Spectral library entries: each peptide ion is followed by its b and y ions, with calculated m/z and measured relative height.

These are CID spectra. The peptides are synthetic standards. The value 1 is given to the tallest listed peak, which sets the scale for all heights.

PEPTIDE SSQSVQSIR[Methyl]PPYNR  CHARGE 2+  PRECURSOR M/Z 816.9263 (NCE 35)
289.162 0.02 = y2
303.130 0.02 = b3
390.162 0.02 = b4
452.225 0.01 = y3
465.269 0.03 = y7^2
489.230 0.07 = b5
508.785 0.03 = y8^2
549.278 0.07 = y4
572.815 0.03 = y9^2
591.317 0.02 = b11^2
617.289 0.02 = b6
622.349 0.03 = y10^2
646.331 1.00 = y5
665.865 0.03 = y11^2
672.849 0.01 = b12^2
704.321 0.03 = b7
729.894 0.05 = y12^2
773.410 0.14 = y13^2
987.522 0.48 = b9
1084.575 0.05 = b10
1144.622 0.01 = y9
1344.691 0.02 = b12
1458.781 0.11 = y12

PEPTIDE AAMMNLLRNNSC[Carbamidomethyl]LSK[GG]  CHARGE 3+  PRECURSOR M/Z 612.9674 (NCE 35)
261.156 0.12 = y1
274.122 0.04 = b3
348.188 0.21 = y2
405.162 0.03 = b4
451.241 0.11 = b8^2
461.272 0.06 = y3
468.714 0.02 = y7^2
508.262 0.02 = b9^2
519.205 0.08 = b5
546.764 0.32 = y8^2
603.306 0.22 = y9^2
621.302 0.05 = y4
632.289 0.05 = b6
659.848 0.12 = y10^2
688.815 0.08 = b12^2
708.334 0.18 = y5
716.870 0.40 = y11^2
745.374 0.17 = b7
782.390 0.33 = y12^2
788.873 0.23 = b14^2
822.377 0.03 = y6
847.910 1.00 = y13^2
883.429 0.08 = y14^2
901.475 0.02 = b8
936.420 0.07 = y7

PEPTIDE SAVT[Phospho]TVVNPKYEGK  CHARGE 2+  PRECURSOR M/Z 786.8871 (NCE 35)
333.177 0.02 = y3
439.159 0.01 = b4
496.240 0.06 = y4
567.811 0.02 = y10^2
620.802 0.05 = b11^2
624.335 0.03 = y5
639.275 0.03 = b6
658.318 0.08 = y11^2
685.324 0.02 = b12^2
707.853 0.04 = y12^2
713.834 0.02 = b13^2
721.388 0.29 = y6
738.343 1.00 = b7
743.371 0.02 = y13^2
835.431 0.19 = y7
852.386 0.04 = b8
934.499 0.17 = y8
1033.568 0.08 = y9
1134.615 0.06 = y10
1369.640 0.03 = b12

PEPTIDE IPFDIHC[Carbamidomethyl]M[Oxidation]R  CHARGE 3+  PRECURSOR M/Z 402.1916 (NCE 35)
211.144 0.03 = b2
358.213 0.01 = b3
362.195 0.01 = b6^2
366.668 0.37 = y5^2
424.181 0.02 = y6^2
473.239 0.14 = b4
482.185 0.02 = y3
497.715 0.26 = y7^2
546.242 1.00 = y8^2